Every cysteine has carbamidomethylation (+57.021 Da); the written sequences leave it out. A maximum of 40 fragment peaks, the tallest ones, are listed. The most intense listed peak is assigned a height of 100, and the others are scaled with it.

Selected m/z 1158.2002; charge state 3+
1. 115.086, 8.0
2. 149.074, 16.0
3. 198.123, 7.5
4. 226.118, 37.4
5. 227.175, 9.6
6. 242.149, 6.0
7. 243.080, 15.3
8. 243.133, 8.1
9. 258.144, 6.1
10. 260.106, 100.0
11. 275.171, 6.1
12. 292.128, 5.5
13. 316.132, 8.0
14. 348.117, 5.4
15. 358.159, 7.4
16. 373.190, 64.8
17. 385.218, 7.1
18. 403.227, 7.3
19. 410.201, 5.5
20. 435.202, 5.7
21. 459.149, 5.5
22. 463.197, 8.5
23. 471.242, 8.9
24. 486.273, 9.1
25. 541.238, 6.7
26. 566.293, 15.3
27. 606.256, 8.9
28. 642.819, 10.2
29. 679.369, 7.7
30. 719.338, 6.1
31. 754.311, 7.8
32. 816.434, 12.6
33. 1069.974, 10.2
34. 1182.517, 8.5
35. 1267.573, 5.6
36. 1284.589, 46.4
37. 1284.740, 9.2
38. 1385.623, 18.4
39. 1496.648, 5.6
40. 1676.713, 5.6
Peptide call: MQLLEDYSEPQPSMFYQTPQNEHIYQQK
Confidence in the match: good, 90%
Precursor error: +1.0 ppm
Source protein: Rap guanine nucleotide exchange factor 1 (RAPGEF1, Q13905)
Organism: Homo sapiens
Measured neutral mass: 3471.579 Da
Residues whose order the peaks leave open: M1-Q2, E5-T18, P19-E22, H23-I24, Q27-K28
Annotation:
| m/z | ion |
|---|---|
| 260.106 | b2 |
| 373.190 | b3 |
| 226.118 | PQ internal |
| 243.080 | b2-NH3 |
| 566.293 | y4 |
| 816.434 | y6 |
| 642.819 | y10 2+ |
| 227.175 | LL internal |
| 486.273 | b4 |
| 471.242 | LLED internal |
| 463.197 | PSMF internal |
| 243.133 | LE internal |
| 316.132 | PSM internal |
| 198.123 | PQ-CO internal |
| 358.159 | LED internal |
| 403.227 | y3 |
| 385.218 | y3-H2O |
| 275.171 | y2 |
| 258.144 | y2-NH3 |
| 242.149 | QL internal |
| 292.128 | YQ internal |
| 410.201 | PQPS internal |

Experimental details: The biological source of the sample is Homo sapiens. Peptide fragmentation: HCD.